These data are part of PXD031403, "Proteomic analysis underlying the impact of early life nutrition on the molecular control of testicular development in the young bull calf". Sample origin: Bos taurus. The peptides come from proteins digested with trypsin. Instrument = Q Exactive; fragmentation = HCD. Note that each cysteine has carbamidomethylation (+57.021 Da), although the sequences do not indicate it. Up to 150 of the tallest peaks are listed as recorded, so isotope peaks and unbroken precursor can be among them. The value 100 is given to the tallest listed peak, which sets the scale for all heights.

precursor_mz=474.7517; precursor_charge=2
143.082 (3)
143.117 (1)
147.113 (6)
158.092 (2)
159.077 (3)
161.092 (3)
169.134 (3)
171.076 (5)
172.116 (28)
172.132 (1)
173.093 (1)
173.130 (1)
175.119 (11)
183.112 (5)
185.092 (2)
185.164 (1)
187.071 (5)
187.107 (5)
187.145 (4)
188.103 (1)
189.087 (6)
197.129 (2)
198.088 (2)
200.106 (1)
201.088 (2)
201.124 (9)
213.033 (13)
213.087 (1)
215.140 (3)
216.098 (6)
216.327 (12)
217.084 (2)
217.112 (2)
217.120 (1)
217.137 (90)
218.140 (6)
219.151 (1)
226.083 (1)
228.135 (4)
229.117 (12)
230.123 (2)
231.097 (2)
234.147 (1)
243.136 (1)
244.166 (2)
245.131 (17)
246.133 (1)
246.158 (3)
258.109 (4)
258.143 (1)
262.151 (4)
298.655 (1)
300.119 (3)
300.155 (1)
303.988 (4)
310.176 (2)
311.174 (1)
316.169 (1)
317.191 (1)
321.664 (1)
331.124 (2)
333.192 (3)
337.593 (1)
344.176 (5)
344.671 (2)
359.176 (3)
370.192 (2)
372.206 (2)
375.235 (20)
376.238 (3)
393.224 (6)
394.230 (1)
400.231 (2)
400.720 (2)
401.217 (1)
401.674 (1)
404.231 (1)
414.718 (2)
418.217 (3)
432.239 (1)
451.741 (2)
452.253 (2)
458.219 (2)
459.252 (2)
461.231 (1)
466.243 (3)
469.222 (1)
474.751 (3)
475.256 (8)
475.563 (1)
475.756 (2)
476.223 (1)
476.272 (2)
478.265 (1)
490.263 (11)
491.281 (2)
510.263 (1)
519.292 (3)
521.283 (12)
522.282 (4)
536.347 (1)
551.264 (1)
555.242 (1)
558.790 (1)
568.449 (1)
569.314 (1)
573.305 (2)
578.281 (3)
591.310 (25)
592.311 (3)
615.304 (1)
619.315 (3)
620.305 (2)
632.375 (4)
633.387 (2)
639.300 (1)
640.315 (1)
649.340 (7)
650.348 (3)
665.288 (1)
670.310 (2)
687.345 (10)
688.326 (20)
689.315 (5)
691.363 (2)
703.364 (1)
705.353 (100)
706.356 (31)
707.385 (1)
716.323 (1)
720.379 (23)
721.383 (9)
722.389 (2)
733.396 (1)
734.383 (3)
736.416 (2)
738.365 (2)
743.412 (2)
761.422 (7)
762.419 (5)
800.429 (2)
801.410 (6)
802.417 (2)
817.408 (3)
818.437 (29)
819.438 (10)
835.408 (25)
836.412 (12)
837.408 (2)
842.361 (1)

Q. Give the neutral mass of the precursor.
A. Taking the proton mass 1.00728 off the m/z and then multiplying by 2 gives 947.489 Da.

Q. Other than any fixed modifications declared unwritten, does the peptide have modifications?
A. No reportable modification.

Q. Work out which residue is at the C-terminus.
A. That is arginine (R).

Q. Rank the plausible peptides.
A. IDAQQFAR (confidence 90%)

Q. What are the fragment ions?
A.
- 835.408: y7
- 720.379: y6
- 521.283: y4
- 836.412: y7 M+1
- 229.117: b2
- 175.119: y1
- 201.124: a2
- 721.383: y6 M+1
- 649.340: y5
- 393.224: y3
- 522.282: y4 M+1
- 650.348: y5 M+1
- 474.751: precursor 2+
- 246.158: y2
- 837.408: y7 M+2
- 722.389: y6 M+2
- 230.123: b2 M+1
- 158.092: y1-NH3
- 300.155: b3
- 394.230: y3 M+1
Probably co-isolated: MLNTDLSR, 2+, precursor 475.24. Ions: b2 245.131, y2 262.151, b3 359.176, y3 375.235, y4 490.263, y5 591.310, y6 705.353, y7 818.437